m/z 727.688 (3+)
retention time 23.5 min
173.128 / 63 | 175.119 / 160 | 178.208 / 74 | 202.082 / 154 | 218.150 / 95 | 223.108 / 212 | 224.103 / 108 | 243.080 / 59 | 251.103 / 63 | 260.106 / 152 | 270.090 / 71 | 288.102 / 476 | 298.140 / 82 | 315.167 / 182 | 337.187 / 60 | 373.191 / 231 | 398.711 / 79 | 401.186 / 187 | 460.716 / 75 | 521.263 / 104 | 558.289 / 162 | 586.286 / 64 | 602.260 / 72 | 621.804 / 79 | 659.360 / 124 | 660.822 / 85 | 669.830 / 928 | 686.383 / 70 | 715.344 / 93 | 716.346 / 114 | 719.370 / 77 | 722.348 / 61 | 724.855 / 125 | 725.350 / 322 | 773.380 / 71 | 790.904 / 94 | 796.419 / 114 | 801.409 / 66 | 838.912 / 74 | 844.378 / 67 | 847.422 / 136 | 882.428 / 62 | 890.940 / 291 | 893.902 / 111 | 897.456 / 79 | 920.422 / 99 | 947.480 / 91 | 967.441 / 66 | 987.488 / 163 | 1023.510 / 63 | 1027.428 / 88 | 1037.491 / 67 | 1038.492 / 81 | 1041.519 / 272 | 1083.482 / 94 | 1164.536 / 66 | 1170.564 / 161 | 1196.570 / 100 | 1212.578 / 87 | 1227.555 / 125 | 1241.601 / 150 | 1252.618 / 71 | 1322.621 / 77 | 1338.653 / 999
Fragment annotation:
- 1338.653: y12
- 669.830: y12++
- 288.102: b2
- 725.350: y13-NH3++
- 890.940: y16++
- 1041.519: y9
- 373.191: a3
- 401.186: b3
- 315.167: int. NLS
- 1170.564: y10
- 175.119: y1
- 202.082: int. SN
- 260.106: a2
- 1241.601: y11
- 847.422: y15++
- 724.855: y13-H2O++
- 659.360: y5
- 796.419: y6
- 521.263: y9++
- 715.344: b6
- 947.480: y17++
- 660.822: y12-H2O++
- 298.140: int. PAE
- 398.711: y6++
- 838.912: y15-NH3++
- 602.260: b5
- 270.090: b2-H2O
- 1023.510: y9-H2O
- 882.428: y16-NH3++
Rank 1: [Acetyl]-MNLSNLQPAEGSTHNQNKR, 99%
Modifications: acetylation on the N-terminus; Formula: C88H145N31O32S; Matched intensity: 66%; Bond coverage: 12 of 18; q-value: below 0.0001; From protein: Large ribosomal subunit protein uL15 (rplO, A5FN02); Organism: Flavobacterium johnsoniae
Likely interfering peptide: AVSHTHASEYLWDKPQDAK [z=3] - y2 218.150, y5 558.289, y6 686.383, y7 801.409, b9 920.422, y8 987.488, b10 1083.482, b11 1196.570

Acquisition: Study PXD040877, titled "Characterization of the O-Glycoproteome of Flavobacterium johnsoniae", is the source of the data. Organism: Flavobacterium johnsoniae UW101. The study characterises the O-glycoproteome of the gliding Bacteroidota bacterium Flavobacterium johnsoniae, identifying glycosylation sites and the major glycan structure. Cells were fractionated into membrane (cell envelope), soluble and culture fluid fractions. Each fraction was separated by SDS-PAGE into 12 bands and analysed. Sample details: strain: UW101; extract: SDS-PAGE gel bands, trypsin digest. Protease: trypsin. Note that the instrument was Orbitrap Fusion Lumos.